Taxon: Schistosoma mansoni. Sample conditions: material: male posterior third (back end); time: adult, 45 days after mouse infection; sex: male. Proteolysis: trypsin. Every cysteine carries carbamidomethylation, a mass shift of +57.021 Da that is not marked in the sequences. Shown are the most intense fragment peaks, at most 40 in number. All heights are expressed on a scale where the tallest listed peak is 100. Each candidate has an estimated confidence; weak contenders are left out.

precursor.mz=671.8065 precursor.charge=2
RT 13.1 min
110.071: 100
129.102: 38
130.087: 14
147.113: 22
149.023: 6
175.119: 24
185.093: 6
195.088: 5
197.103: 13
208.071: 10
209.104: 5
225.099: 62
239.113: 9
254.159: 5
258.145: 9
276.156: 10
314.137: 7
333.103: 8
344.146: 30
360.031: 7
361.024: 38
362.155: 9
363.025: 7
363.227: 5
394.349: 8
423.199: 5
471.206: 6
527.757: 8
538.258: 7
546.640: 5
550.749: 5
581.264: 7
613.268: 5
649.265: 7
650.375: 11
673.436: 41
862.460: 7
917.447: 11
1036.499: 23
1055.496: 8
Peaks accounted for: y1 at 147.113 | y2 at 276.156 | y3 at 423.199 | y5 at 581.264 | b2 at 225.099 | b3 at 362.155 | b6 at 649.265 | y1-H2O at 129.102 | y1-NH3 at 130.087 | y2-H2O at 258.145 | y10-H2O++ at 550.749 | b3-H2O at 344.146 | a2 at 197.103 | int(HT) at 239.113 | Imm-H at 110.071
Best hit: SHHTDAISAM[+15.9949]EK 99%
Protein: 1-acylglycerol-3-phosphate O-acyltransferase (A0A3Q0KB97)
Residues: 142-153
Organism: Schistosoma mansoni
Order taken from the database: S1-H2, T4-A6, S8-A9